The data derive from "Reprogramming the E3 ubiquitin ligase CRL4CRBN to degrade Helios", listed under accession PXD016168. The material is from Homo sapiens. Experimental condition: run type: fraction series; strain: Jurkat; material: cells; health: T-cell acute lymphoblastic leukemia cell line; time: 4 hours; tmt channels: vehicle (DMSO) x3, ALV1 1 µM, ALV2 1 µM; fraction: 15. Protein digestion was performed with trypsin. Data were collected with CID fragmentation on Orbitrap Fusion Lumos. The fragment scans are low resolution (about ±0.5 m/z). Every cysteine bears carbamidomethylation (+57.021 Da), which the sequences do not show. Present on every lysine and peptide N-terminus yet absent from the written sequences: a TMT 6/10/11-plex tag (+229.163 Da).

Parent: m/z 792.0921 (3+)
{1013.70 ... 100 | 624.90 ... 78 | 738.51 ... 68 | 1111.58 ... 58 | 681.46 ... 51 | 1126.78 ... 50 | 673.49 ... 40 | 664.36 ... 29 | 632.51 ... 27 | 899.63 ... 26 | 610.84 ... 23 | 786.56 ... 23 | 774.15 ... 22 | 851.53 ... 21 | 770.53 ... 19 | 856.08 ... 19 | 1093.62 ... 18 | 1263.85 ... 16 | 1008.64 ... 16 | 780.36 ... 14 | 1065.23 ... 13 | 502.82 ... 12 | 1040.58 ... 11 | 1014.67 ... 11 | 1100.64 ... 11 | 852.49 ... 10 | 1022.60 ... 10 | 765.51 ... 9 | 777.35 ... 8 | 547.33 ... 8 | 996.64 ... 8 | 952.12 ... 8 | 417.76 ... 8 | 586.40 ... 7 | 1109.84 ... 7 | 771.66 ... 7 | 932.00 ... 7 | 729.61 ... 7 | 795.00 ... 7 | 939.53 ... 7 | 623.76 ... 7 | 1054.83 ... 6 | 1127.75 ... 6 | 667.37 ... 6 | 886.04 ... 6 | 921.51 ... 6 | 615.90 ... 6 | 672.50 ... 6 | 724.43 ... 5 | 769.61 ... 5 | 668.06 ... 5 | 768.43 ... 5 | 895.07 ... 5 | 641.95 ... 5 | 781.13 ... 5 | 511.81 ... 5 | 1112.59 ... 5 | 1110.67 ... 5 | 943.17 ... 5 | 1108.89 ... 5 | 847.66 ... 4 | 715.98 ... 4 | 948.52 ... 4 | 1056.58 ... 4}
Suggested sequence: TSMDTSSTAHLNLISNLLAR, 0.99
Precursor mass error: +0.8 ppm; Intensity explained: 77%; Bonds covered: 15 of 19; Neutral mass: 2373.254 Da
Fragment ions:
* 1013.70 = y(9)
* 624.90 = b(10)^2
* 738.51 = b(12)^2
* 1111.58 = b(9)
* 681.46 = b(11)^2
* 1126.78 = y(10)
* 673.49 = y(6)
* 664.36 = b(4)
* 632.51 = y(11)^2
* 899.63 = y(8)
* 786.56 = y(7)
* 851.53 = b(14)^2
* 856.08 = y(16)^2
* 1093.62 = b(9)-H2O
* 1263.85 = y(11)
* 1008.64 = b(17)^2
* 1065.23 = b(18)^2
* 1040.58 = b(8)
* 1014.67 = y(9) 13C
* 1100.64 = b(19)^2
* 1022.60 = y(19)^2 or b(8)-H2O
* 765.51 = b(5)
* 996.64 = y(9)-NH3
* 952.12 = b(16)^2
* 586.40 = y(5)
* 795.00 = b(13)^2
* 939.53 = b(7)
* 1127.75 = y(10) 13C
* 886.04 = b(15)-H2O^2
* 921.51 = b(7)-H2O
* 615.90 = b(10)-H2O^2
* 769.61 = y(7)-NH3
* 668.06 = y(12)^2
* 895.07 = b(15)^2
* 1112.59 = b(9) 13C